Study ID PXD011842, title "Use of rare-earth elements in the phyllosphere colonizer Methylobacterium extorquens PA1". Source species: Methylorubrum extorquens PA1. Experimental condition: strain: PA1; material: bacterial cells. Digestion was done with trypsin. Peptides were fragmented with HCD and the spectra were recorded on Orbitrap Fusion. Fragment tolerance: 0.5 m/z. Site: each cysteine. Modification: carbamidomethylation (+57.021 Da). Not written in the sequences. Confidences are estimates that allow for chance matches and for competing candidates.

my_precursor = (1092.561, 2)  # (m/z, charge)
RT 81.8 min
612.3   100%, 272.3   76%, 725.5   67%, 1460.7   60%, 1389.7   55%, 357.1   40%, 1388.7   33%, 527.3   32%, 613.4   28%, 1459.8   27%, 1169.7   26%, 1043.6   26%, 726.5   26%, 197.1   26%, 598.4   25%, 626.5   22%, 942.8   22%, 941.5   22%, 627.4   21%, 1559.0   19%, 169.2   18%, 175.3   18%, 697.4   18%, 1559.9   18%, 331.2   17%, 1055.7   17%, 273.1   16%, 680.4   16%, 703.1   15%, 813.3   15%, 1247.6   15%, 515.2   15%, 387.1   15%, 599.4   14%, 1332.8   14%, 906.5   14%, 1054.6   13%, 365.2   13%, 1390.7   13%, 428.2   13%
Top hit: VPVCGLVAGYNLSELPAGPDR - almost certain
Modified residues: only the fixed ones
Formula: C96H154N26O30S
Matched intensity: 53%
Backbone bonds with an ion: 9 of 20
Observed mass: 2183.107 Da
Ions assigned: {"a2": 169.2, "y1": 175.3, "b2": 197.1, "y2-H2O": 272.3, "y3": 387.1, "y5": 515.2, "a6": 598.4, "y6": 612.3, "y6 13C": 613.4, "b6": 626.5, "a7": 697.4, "y7 or b7": 725.5, "y9": 941.5, "y10": 1054.6, "y13": 1388.7, "y14 or b14": 1459.8, "y15": 1559.0, "y15 13C": 1559.9}